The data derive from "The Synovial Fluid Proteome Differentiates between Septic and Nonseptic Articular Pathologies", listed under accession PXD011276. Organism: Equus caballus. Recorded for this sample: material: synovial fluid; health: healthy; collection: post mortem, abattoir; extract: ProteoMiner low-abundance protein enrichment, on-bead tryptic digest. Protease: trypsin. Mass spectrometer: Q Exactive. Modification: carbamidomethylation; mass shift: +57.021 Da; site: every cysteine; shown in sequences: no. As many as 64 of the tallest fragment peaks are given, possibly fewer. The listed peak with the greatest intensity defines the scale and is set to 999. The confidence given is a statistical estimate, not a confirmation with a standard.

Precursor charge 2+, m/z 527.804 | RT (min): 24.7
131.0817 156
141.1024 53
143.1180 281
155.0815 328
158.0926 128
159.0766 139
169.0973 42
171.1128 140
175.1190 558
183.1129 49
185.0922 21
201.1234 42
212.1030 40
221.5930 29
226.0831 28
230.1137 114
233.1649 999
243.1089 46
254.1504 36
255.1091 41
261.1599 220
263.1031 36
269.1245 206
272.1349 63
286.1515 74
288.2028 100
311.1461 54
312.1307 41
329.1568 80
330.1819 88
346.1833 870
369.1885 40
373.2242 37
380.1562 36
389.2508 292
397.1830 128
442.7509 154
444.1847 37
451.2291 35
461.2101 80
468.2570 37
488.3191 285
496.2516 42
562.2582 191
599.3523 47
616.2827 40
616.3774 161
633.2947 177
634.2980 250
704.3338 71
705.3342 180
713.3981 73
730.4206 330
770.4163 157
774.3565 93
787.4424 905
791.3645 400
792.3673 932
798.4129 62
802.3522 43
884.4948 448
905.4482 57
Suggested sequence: VAPGNQVTLR
Confidence: 0.99
Other contenders: -
Mods: none | Elemental formula: C45H79N15O14 | Protein: Procollagen C-endopeptidase enhancer (PCOLCE, F6WZ69) | Species: Equus caballus
Fragment assignments: 143.1180: a2 | 158.0926: y1-17 | 171.1128: b2 | 175.1190: y1 | 269.1245: int. PGN | 288.2028: y2 | 389.2508: y3 | 397.1830: int. PGNQ | 442.7509: y8^2 | 488.3191: y4 | 496.2516: int. PGNQV | 599.3523: y5-17 | 616.3774: y5 | 713.3981: y6-17 | 730.4206: y6 | 770.4163: y7-17 | 787.4424: y7 | 884.4948: y8